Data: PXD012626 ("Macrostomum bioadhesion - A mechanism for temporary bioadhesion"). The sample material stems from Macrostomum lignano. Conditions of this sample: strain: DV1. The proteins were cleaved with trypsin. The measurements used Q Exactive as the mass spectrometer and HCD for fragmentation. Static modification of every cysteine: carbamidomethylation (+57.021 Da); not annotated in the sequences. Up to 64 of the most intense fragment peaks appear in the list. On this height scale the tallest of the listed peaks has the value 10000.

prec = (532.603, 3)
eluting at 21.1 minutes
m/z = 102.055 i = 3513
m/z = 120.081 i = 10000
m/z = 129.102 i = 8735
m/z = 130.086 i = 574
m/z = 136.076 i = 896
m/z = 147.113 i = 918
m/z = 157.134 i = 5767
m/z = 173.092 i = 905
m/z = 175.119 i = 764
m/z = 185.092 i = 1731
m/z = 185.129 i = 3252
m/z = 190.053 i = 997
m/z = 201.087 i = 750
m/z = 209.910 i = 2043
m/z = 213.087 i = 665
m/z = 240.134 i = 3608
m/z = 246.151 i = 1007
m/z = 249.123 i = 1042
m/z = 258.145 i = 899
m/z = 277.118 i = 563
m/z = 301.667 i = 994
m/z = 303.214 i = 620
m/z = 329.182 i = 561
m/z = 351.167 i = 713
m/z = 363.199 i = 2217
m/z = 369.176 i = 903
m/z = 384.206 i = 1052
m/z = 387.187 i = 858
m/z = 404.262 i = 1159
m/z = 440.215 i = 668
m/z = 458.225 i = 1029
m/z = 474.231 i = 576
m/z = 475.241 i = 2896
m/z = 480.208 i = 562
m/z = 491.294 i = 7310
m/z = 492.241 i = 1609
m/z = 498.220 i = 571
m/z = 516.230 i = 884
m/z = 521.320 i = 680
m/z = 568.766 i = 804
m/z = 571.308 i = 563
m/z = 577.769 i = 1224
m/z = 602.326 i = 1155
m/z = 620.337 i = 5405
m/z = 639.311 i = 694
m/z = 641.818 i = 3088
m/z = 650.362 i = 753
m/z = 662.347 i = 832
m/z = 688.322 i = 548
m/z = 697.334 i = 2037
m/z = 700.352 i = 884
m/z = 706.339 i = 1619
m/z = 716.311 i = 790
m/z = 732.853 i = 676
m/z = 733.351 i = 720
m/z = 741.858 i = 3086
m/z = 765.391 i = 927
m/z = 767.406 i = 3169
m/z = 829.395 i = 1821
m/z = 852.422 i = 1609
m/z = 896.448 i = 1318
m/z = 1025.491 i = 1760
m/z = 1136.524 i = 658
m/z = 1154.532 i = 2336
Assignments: immonium E 102.055, immonium F 120.081, y1-18 129.102, y1-17 130.086, y1 147.113, a2 157.134, internal AE-28 173.092, b2 185.129, internal AE 201.087, internal EK-18 240.134, y4(2+) 246.151, internal EF-28 249.123, internal EK 258.145, internal EF 277.118, y5-18(2+) 301.667, y2 303.214, internal AEK 329.182, internal EKE-18 369.176, y6(2+) 384.206, internal EKE 387.187, y3 404.262, y7-17(2+) 440.215, internal AEKE 458.225, internal ESTR 474.231, y4 491.294, internal EKEE 516.230, y9-18(2+) 568.766, b5 571.308, y9(2+) 577.769, y5-18 602.326, y5 620.337, y10(2+) 641.818, y11-18(2+) 697.334, b6 700.352, y11(2+) 706.339, y12-18(2+) 732.853, y12-17(2+) 733.351, y12(2+) 741.858, y6 767.406, b7 829.395, y7 896.448, y8 1025.491, y9-18 1136.524, y9 1154.532
Ranking:
* LAEKEEEFESTRK (confidence 0.50)
* IAEKEEEFESTRK (confidence 0.50)
Measured neutral mass: 1594.787 Da